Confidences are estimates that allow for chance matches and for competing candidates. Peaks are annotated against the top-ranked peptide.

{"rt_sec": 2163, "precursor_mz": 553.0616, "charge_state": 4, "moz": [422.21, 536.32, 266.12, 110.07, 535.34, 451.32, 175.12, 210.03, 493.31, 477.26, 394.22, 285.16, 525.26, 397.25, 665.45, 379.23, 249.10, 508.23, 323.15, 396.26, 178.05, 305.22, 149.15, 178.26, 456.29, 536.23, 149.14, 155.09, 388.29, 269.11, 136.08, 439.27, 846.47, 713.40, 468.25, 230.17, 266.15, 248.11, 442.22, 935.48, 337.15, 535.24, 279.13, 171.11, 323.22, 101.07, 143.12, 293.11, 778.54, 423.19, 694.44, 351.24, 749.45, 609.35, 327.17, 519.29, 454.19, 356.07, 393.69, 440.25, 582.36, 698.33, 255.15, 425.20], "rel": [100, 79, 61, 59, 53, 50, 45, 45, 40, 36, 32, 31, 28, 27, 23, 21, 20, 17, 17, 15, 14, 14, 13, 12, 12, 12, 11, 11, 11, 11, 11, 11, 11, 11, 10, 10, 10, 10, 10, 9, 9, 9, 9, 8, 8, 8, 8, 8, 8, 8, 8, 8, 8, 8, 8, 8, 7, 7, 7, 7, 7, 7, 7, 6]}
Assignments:
* 110.07 = imm. H
* 136.08 = imm. Y
* 305.22 = tag ion
* 451.32 = y1
* 609.35 = b6
Possible identities: {"GNRPAILTYHDVGLNHK[+304.2071]": "doubtful, 35%"}
Measured neutral mass: 2208.217 Da

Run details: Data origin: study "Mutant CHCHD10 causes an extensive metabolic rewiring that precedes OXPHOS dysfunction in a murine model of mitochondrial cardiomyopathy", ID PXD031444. Species: Mus musculus. Sample conditions: material: heart. Digestion enzyme: trypsin. Precursors were fragmented using HCD; instrument: Orbitrap Fusion Lumos.